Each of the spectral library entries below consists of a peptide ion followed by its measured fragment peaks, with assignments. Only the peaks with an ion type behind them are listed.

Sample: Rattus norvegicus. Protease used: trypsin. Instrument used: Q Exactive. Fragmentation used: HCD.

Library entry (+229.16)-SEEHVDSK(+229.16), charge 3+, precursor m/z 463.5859
102.055 (4) = immonium E
110.072 (100) = immonium H
230.170 (39) = intact tag
317.202 (3) = b1
347.671 (2) = b4-H2O^2
356.677 (35) = b4^2
376.276 (10) = y1
407.734 (3) = y5^2
418.249 (5) = a2
446.245 (20) = b2
547.292 (21) = a3
560.322 (3) = y3-H2O
575.287 (72) = b3
578.334 (47) = y3
677.402 (13) = y4
684.352 (8) = a4
712.345 (14) = b4
P(correct): 0.98

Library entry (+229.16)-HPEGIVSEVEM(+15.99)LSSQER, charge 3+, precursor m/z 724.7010
102.055 (10) = immonium E
110.072 (18) = immonium H
158.092 (5) = y1-NH3
169.097 (4) = internal VS-H2O
175.119 (47) = y1
187.108 (5) = internal VS
189.087 (5) = internal SE-CO
199.072 (9) = internal SE-H2O
201.123 (4) = internal LS
211.108 (3) = internal EV-H2O
217.082 (21) = internal SE
227.103 (3) = internal PE
229.118 (12) = internal EV
230.170 (40) = intact tag
259.074 (13) = internal EM(+15.99)-H2O
277.085 (5) = internal EM(+15.99)
284.124 (22) = internal PEG
287.135 (4) = y2-NH3
297.166 (15) = b3^2
298.139 (9) = internal VSE-H2O
304.161 (13) = y2
316.150 (11) = internal VSE
325.676 (93) = b4^2
339.234 (18) = a1
367.229 (100) = b1
382.219 (61) = b5^2
397.208 (3) = internal PEGI
431.752 (27) = b6^2
432.222 (8) = y3
466.263 (39) = b7-H2O^2
475.268 (12) = b7^2
519.253 (28) = y4
530.785 (31) = b8-H2O^2
539.789 (15) = b8^2
540.292 (19) = b8^2 iso1
589.322 (8) = b9^2
593.324 (19) = b3
606.284 (58) = y5
650.345 (57) = b4
719.368 (38) = y6
735.436 (18) = a5
763.429 (51) = b5
802.406 (25) = y7-CH4SO
862.498 (23) = b6
866.403 (10) = y7
931.445 (38) = y8-CH4SO
931.525 (5) = b7-H2O
949.529 (4) = b7
995.440 (15) = y8
1030.517 (17) = y9-CH4SO
1050.584 (4) = a8
1060.554 (4) = b8-H2O
1078.573 (21) = b8
1094.512 (4) = y9
1095.514 (4) = y9 iso1
1246.592 (21) = y11-CH4SO
1247.597 (29) = y11-CH4SO iso1
P(correct): 0.99

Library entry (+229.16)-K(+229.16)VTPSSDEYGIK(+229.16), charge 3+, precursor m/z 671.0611
136.075 (15) = immonium Y
230.170 (100) = intact tag
294.217 (38) = b1^2
343.751 (17) = b2^2
376.275 (89) = y1
387.149 (11) = internal PSSD
394.276 (49) = b3^2
489.359 (32) = y2
546.379 (72) = y3
587.347 (88) = b7^2
587.427 (17) = b1
651.868 (38) = b8^2
709.446 (43) = y4
761.910 (12) = b10^2
762.411 (13) = b10^2 iso1
787.547 (16) = b3
838.486 (13) = y5
953.511 (11) = y6
P(correct): 0.99